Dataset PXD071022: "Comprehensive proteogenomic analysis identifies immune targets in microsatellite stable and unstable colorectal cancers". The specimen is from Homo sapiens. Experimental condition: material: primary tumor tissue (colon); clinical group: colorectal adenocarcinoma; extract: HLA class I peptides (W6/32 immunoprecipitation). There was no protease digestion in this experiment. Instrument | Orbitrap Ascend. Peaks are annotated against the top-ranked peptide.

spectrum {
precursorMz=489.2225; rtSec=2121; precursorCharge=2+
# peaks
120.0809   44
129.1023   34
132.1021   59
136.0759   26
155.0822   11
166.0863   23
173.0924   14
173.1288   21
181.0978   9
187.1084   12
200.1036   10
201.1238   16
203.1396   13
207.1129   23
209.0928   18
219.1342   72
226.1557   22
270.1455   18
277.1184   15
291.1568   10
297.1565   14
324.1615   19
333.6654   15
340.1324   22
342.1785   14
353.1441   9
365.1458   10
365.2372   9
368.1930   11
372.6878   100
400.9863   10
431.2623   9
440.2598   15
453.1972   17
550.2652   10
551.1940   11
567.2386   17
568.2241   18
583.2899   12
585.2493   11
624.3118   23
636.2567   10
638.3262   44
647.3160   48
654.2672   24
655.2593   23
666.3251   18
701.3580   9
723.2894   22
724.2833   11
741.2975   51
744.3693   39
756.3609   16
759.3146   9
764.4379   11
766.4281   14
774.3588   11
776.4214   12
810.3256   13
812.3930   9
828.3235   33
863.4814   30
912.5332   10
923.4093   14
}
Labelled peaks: 132.1021: y1, 201.1238: y2-H2O, 209.0928: b2-NH3, 219.1342: y2, 340.1324: b3-NH3, 453.1972: b4-H2O, 567.2386: b5-H2O, 568.2241: b5-NH3, 585.2493: b5, 654.2672: b6-H2O, 655.2593: b6-NH3, 741.2975: b7-H2O, 759.3146: b7, 828.3235: b8-H2O
Possible peptides:
* QPMNNSSSL (confidence 0.90)
Chemical formula: C38H64N12O16S
Calculated mass: 976.4284 Da
Explained intensity: 29%
Bonds covered: 3 of 8
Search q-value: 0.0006
Taxon: Homo sapiens
Neutral mass: 976.430 Da
Order taken from the database: Q1-N5